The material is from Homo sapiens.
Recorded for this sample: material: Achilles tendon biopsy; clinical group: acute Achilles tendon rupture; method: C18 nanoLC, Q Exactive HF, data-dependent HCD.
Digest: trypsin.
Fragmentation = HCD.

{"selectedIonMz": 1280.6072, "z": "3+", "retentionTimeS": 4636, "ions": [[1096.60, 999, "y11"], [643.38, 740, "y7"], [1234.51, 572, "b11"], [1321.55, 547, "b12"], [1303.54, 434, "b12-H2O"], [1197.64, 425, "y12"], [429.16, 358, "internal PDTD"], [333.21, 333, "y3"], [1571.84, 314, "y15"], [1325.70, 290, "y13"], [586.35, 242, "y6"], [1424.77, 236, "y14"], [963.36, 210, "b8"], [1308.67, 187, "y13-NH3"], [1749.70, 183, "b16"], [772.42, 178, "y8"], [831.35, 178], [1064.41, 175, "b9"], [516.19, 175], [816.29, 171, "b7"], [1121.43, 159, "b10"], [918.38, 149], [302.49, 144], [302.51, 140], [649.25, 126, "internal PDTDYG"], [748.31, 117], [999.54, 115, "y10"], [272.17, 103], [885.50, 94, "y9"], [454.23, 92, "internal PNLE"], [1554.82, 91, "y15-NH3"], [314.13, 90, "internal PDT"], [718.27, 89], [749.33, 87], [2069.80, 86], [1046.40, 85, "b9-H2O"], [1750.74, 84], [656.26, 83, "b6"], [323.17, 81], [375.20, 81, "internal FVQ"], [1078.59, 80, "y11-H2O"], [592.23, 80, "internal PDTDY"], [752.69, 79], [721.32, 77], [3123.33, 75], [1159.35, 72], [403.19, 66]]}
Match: (cam)-GSETSHC(cam)FTGLSPDTDYGVTVFVQTPNLEGPGVSVK
Estimated probability: 0.35
Close rivals: GSETSH(cam)C(cam)FTGLSPDTDYGVTVFVQTPNLEGPGVSVK, probability 0.25; GSE(cam)TSHC(cam)FTGLSPDTDYGVTVFVQTPNLEGPGVSVK, probability 0.05
Observed mass: 3838.800 Da